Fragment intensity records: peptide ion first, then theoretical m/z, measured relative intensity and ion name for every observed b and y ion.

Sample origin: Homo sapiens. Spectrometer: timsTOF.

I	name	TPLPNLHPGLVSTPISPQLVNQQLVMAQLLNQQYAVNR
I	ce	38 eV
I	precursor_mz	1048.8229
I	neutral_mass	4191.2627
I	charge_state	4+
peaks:
mass=289.162;height=35 <y2>
mass=388.230;height=38 <y3>
mass=439.728;height=56 <y7++>
mass=459.267;height=45 <y4>
mass=496.749;height=50 <y8++>
mass=553.291;height=65 <y9++>
mass=613.848;height=51 <b12++>
mass=622.331;height=29 <y5>
mass=636.372;height=67 <b6>
mass=664.372;height=100 <b13++>
mass=673.862;height=15 <y11++>
mass=709.381;height=29 <y12++>
mass=750.389;height=23 <y6>
mass=769.440;height=40 <b15++>
mass=773.430;height=46 <b7>
mass=774.901;height=52 <y13++>
mass=812.956;height=85 <b16++>
mass=824.435;height=43 <y14++>
mass=878.448;height=18 <y7>
mass=880.977;height=31 <y15++>
mass=925.512;height=32 <b18++>
mass=945.007;height=38 <y16++>
mass=982.054;height=56 <b19++>
mass=992.491;height=66 <y8>
mass=1009.036;height=31 <y17++>
mass=1031.588;height=41 <b20++>
mass=1088.610;height=37 <b21++>
mass=1105.575;height=31 <y9>
mass=1216.668;height=37 <b23++>
mass=1218.659;height=30 <y10>
mass=1226.689;height=24 <b12>
mass=1273.210;height=28 <b24++>
mass=1284.689;height=28 <y22++>
mass=1322.745;height=26 <b25++>
mass=1327.737;height=37 <b13>
mass=1328.205;height=37 <y23++>
mass=1346.718;height=25 <y11>
mass=1388.265;height=40 <b26++>
mass=1423.783;height=41 <b27++>
mass=1424.790;height=61 <b14>
mass=1433.274;height=54 <y25++>
mass=1487.813;height=46 <b28++>
mass=1537.874;height=18 <b15>
mass=1544.355;height=36 <b29++>
mass=1548.795;height=25 <y13>
mass=1600.897;height=26 <b30++>
mass=1624.906;height=21 <b16>

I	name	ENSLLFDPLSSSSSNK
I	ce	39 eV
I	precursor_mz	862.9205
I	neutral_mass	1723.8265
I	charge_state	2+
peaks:
mass=244.093;height=46 <b2>
mass=331.125;height=62 <b3>
mass=435.220;height=33 <y4>
mass=444.209;height=56 <b4>
mass=522.252;height=45 <y5>
mass=557.293;height=36 <b5>
mass=609.284;height=15 <y6>
mass=696.316;height=53 <y7>
mass=704.361;height=62 <b6>
mass=809.400;height=14 <y8>
mass=819.388;height=21 <b7>
mass=906.453;height=100 <y9>
mass=1021.480;height=18 <y10>
mass=1029.525;height=14 <b9>
mass=1168.548;height=83 <y11>
mass=1203.589;height=10 <b11>
mass=1281.632;height=22 <y12>
mass=1394.716;height=15 <y13>
mass=1481.748;height=9 <y14>

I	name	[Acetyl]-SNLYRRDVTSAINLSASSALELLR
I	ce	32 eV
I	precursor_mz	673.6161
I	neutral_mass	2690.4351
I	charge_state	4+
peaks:
mass=357.177;height=100 <b3>
mass=474.238;height=76 <b7++>
mass=637.359;height=40 <y12++>
mass=676.341;height=95 <b5>
mass=729.420;height=69 <y14++>